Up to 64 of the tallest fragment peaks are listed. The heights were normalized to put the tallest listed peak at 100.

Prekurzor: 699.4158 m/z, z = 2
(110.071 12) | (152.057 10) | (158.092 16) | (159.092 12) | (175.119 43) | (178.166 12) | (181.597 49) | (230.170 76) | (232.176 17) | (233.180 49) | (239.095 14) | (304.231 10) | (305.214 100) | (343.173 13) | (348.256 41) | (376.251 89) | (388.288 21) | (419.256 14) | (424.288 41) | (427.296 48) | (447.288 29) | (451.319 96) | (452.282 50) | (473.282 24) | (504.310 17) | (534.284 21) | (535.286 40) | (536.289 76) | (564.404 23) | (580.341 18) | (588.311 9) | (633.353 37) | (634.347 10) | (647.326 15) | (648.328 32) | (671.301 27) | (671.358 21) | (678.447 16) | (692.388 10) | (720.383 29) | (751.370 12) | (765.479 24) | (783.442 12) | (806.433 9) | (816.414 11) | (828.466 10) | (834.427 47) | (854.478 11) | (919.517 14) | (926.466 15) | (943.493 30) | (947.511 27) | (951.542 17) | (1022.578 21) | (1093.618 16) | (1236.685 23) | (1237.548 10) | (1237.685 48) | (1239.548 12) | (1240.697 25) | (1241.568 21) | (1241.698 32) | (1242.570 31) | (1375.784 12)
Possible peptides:
1) [+304.2071]-AAGESNLK[+304.2071]: confident, 99%
PTMs: a TMTpro tag on the N-terminus and a TMTpro tag on K8 | Calculated monoisotopic mass: 1396.8171 Da | Share of listed intensity explained: 37% | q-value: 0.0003 | Protein: Aldehyde dehydrogenase X, mitochondrial (Aldh1b1, Q9CZS1) | Position in protein: 275-282 | Taxon: Mus musculus | Order not shown by the fragments: none
Peak annotations: 451.32 y1 +K[+304.2071], 564.40 y2 +L, 678.45 y3 +N, 765.48 y4 +S, 951.54 y6 +GE, 1022.58 y7 +A, 376.25 b1 +[+304.2071]-A, 447.29 b2 +A, 504.31 b3 +G, 633.35 b4 +E, 720.38 b5 +S, 834.43 b6 +N, 947.51 b7 +L, 816.41 b6-18, 348.26 a1, 692.39 a5, 806.43 a6, 919.52 a7, 305.21 tag ion

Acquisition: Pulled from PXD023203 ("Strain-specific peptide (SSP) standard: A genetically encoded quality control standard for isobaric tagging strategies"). Taxonomy: Mus musculus. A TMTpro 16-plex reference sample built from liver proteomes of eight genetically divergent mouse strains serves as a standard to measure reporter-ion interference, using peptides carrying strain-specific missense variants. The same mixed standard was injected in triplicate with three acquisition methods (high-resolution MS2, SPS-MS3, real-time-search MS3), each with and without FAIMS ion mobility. Sample details: material: liver; mixed channels: liver from 8 mouse strains (129S1/SvImJ, A/J, C57BL/6J, CAST/EiJ, NOD/ShiLtJ, NZO/HlLtJ, PWK/PhJ, WSB/EiJ). The digestion used trypsin. Spectra from Orbitrap Eclipse, fragmentation method HCD.